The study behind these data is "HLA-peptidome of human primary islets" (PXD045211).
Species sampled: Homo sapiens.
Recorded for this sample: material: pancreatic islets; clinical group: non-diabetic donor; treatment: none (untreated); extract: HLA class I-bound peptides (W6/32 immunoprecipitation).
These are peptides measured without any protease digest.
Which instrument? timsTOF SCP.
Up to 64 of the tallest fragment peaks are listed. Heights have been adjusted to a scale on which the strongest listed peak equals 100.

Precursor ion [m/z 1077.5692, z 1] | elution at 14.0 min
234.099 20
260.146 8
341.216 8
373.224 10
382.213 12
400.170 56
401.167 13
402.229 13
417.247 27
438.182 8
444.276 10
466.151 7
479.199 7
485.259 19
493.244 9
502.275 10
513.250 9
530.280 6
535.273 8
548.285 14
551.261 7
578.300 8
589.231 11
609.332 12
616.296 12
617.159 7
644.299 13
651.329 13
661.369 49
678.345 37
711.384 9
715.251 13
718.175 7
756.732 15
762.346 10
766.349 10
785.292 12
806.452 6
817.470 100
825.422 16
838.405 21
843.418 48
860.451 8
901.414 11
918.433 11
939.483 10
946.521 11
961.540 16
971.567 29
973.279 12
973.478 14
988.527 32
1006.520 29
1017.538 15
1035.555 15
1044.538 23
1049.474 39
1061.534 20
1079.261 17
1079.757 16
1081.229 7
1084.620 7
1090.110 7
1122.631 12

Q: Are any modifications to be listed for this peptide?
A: The answer is no.

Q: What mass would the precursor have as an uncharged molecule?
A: Neutral mass: 1076.562 Da; formula: (m/z − 1.00728) × 1.

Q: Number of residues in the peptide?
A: Residue count: 9.

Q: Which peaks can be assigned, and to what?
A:
mz,ion
417.247,y4
548.285,y5 +M
661.369,y6 +I
817.470,y7 +R
946.521,y8 +E
530.280,b4
860.451,b7 +MKA
988.527,b8 +Q
513.250,b4-NH3
644.299,b5-NH3
843.418,b7-NH3
502.275,a4
373.224,internal IMK

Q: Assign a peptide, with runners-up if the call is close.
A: MERIMKAQA (prob. 99%)

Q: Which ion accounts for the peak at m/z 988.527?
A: m/z 988.527 is due to b8, that is, the first 8 residues (MERIMKAQ), charge 1+.

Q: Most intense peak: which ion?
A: m/z 817.470: y7, the last 7 residues (RIMKAQA), charge 1+.

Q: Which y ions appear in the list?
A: y4, y5, y6, y7 and y8.